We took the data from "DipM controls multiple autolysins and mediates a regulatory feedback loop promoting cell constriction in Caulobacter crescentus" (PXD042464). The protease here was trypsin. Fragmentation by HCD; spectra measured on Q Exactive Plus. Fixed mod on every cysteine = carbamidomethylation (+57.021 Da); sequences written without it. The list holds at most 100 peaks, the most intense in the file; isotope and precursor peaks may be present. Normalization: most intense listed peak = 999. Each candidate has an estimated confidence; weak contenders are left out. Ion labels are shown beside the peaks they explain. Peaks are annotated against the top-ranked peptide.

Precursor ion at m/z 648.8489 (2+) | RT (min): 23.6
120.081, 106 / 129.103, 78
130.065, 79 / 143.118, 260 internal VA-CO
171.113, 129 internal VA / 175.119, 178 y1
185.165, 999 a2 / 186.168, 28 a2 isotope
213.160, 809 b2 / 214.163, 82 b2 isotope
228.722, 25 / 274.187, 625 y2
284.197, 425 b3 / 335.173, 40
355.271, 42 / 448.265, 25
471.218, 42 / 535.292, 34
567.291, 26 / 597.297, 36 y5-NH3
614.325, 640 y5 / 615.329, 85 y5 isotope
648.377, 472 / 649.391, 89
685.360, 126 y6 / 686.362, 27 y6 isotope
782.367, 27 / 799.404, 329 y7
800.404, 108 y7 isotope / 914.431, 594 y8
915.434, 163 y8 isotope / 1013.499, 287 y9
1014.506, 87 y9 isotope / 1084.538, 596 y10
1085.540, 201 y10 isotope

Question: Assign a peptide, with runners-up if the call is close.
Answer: LVAVDNAPQDVR
Confidence: 99%

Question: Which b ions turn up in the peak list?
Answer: b2 and b3.

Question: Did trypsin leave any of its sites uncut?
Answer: Zero missed sites.

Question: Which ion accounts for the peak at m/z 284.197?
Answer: The peak at m/z 284.197 is the ion b3, which here means the first 3 residues (LVA), charge 1+.

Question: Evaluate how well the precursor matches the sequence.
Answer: Referenced to the computed m/z of 648.8490, the error is -0.1 ppm.